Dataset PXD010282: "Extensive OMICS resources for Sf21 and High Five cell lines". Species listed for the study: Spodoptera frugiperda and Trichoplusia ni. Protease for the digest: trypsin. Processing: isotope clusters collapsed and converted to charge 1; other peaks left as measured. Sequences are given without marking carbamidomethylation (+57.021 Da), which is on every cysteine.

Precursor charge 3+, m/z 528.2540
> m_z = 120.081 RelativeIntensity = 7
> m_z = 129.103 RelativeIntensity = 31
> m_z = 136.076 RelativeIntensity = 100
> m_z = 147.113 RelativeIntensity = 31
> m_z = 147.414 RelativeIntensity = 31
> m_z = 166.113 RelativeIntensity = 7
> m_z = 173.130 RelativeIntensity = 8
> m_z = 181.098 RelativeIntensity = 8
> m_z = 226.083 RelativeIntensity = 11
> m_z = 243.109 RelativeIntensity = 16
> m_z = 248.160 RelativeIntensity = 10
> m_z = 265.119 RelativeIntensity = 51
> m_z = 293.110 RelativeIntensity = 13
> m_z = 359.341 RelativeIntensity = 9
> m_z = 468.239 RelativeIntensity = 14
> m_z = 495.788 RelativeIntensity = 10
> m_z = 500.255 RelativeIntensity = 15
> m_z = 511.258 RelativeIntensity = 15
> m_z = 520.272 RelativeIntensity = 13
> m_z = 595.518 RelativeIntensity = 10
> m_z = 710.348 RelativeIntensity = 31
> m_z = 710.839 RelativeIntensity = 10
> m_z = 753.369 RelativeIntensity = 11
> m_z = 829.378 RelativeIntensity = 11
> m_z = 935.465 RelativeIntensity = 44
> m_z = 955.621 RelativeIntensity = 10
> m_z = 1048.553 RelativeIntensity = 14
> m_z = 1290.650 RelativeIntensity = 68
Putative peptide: YENQIAAMREETK [firm]
Chemical formula: C66H107N19O24S | Explained intensity: 69% | Protein match: GRIP and coiled-coil domain-containing protein 1 isoform X1 (LOC113497313, A0A7E5VWA0) | Position in protein: 100-112 | Observed mass: 1581.740 Da | Order not fixed by the main ion series: N3-Q4, A6-E11
Annotated peaks: 129.103 is y1-H2O; 136.076 is imm Y; 147.113 is y1; 243.109 is int NQ; 248.160 is y2; 265.119 is a2; 293.110 is b2; 468.239 is y8++; 710.348 is y12++; 935.465 is y8; 1048.553 is y9; 1290.650 is y11